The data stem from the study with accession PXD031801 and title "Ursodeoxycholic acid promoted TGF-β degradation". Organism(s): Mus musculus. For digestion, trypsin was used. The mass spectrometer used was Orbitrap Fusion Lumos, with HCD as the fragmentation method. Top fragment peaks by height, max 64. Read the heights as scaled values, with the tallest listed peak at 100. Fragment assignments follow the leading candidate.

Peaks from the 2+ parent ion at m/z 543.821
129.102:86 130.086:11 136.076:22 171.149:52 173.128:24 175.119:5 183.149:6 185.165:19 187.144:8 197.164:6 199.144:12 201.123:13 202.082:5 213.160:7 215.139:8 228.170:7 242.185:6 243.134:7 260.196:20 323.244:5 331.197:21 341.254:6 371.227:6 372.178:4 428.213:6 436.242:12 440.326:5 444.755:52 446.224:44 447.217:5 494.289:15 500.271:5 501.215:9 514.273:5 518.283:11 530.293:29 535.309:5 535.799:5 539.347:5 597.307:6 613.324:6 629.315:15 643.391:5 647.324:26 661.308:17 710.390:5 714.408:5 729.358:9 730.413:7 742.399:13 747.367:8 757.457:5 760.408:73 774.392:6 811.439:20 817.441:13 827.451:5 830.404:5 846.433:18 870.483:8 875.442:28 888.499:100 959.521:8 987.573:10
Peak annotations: 260.196: y2; 518.283: y4; 647.324: y5; 760.408: y6; 888.499: y7; 444.755: y7^2+; 987.573: y8; 494.289: y8^2+; 199.144: b2; 440.326: b4; 827.451: b7; 129.102: y1-H2O; 130.086: y1-NH3; 242.185: y2-H2O; 371.227: y3-H2O; 500.271: y4-H2O; 629.315: y5-H2O; 742.399: y6-H2O; 436.242: y7-NH3^2+; 171.149: a2; 535.309: prec-NH3^2+; 215.139: LE-CO internal; 228.170: VK internal; 243.134: LE internal; 341.254: VKL internal; 372.178: LEE internal
Peptide call: VVKLEEELK
Reliability: high, 99%
Matched intensity: 57% | Cleavages seen: 6 of 8 | From protein: Angiomotin (Amot, Q8VHG2) | Protein positions: 565-573 | Taxon: Mus musculus | Neutral mass: 1085.627 Da